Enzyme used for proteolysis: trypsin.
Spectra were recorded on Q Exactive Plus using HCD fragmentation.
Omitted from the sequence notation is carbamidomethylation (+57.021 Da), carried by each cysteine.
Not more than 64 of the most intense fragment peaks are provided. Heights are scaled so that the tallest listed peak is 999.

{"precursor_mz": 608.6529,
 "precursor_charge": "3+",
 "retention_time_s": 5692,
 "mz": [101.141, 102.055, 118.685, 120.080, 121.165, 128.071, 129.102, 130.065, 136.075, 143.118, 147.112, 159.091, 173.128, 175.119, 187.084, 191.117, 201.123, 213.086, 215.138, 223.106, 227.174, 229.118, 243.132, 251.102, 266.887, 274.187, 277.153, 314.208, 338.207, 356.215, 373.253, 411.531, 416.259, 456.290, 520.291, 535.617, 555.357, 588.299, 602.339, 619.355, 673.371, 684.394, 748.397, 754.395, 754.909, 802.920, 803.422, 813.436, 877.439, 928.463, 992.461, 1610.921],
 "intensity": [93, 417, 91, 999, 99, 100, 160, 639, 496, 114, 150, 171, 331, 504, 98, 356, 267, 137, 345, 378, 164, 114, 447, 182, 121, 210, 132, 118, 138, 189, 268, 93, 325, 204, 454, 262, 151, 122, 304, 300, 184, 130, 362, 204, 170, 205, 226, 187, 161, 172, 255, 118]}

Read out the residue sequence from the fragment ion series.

The precursor appears at m/z 608.6529 with charge 3+; its neutral mass is 1822.937 Da.

y series, reading in from the C-terminus, initial value water plus a proton (19.018):
y1 175.119: +156.101 = R
y2 274.187: +99.068 = V
y3 373.253: +99.066 = V
y4 520.291: +147.038 = M(+15.99)
y5 619.355: +99.064 = V
y6 748.397: +129.042 = E
y7 877.439: +129.042 = E
y8 992.461: +115.022 = D
Taking the last y ion from MH+ leaves 831.48 = a stretch that the mass alone does not identify

b series, reading in from the N-terminus, initial value a proton (1.007):
b2 243.132: +242.125 = a gap consistent with E + L/I, or K + N
b3 356.215: +113.083 = L/I

Given the precursor mass, the b ion at 356.215 and the y ion at 992.461 break bonds that are 476.28 apart: a stretch that the mass alone does not identify

Putting the steps together: <gap 242.125>L<gap 476.28>DEEVM[+15.9949]VVR. This is not a full sequence. L stands for leucine or isoleucine, which have the same mass.

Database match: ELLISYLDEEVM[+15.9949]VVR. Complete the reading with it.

The gap of 242.125 is EL, calculated 242.127.
The gap of 476.28 is ISYL, calculated 476.263.
The whole peptide comes to 1822.939 Da, against 1822.937 measured.

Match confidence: 0.99
Peak assignments: 175.119 -> y1 | 136.075 -> Imm-Y | 520.291 -> y4 | 243.132 -> b2 | 102.055 -> a1 | 748.397 -> y6 | 215.138 -> a2 | 619.355 -> y5 | 373.253 -> y3 | 992.461 -> y8 | 274.187 -> y2 | 456.290 -> y4-CH4SO | 356.215 -> b3 | 813.436 -> y7-CH4SO | 928.463 -> y8-CH4SO | 877.439 -> y7 | 555.357 -> y5-CH4SO | 338.207 -> b3-H2O | 684.394 -> y6-CH4SO | 314.208 -> int(LIS)